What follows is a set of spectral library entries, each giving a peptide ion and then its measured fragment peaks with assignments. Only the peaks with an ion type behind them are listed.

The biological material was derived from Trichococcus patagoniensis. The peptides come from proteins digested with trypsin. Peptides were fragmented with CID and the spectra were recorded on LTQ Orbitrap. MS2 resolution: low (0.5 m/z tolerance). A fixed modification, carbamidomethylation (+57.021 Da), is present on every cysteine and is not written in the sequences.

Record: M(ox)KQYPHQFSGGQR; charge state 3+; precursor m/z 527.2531
258.16 76 b2-18
381.39 311 y7-18^2
390.33 137 y7^2
401.01 331 b6^2
404.16 90 b3
417.33 218 y4
458.70 293 y8^2
465.09 352 b7^2
498.31 141 y9-18^2
504.31 363 y5
507.23 623 y9^2
538.71 110 b8^2
567.19 130 b4
582.15 91 b9^2
588.79 558 y10^2
644.13 999 y11-18^2 or y11-17^2
651.29 690 y6
652.86 391 y11^2
716.94 99 y12^2
801.32 195 b6
Assignment confidence: 99%